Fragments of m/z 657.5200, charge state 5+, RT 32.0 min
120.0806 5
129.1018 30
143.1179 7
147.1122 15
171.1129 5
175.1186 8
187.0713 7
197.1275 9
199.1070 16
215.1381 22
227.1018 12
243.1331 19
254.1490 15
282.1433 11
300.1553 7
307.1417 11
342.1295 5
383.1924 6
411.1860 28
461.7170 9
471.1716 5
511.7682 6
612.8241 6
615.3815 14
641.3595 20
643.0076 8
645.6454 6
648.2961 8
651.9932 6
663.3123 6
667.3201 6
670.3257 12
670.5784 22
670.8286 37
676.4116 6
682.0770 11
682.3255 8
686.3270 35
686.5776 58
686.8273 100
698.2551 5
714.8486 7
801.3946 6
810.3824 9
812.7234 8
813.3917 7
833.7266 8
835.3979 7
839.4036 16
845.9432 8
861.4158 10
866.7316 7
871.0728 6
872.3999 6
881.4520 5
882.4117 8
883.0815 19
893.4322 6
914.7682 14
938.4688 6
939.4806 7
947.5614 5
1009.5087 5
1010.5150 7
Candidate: EGLELPEDEEEKKKM[+15.9949]EESKAKFENLC[+57.0215]K
Match probability: 90%
Alternatives: none
Modified residues: oxidation on M15 and carbamidomethylation on C26
Explained intensity: 23%
Protein: Heat shock protein HSP 90-beta (HSP90AB1, P08238)
Protein positions: 539-565
Neutral mass: 3282.564 Da
Residues the ladder does not order: E1-G2, E4-L5, D8-E17, S18-K19, E23-L25
Fragment assignments: immonium F (120.0806), y1-H2O (129.1018), y1 (147.1122), b2 (187.0713), b3-H2O (282.1433), b3 (300.1553), y2 (307.1417), b4-H2O (411.1860), y10^2 (612.8241), y5 (663.3123), y6 (810.3824), y20^3 (839.4036), y21^3 (882.4117), y22^3 (914.7682), y7 (938.4688), y7 iso1 (939.4806), y8 (1009.5087)

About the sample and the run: The sample was prepared from Homo sapiens. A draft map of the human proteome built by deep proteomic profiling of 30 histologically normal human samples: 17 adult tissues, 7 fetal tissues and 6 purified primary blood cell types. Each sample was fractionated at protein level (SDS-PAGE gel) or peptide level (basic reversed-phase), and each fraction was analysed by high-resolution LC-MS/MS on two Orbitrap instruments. Cleaved with trypsin. The method of fragmentation was HCD.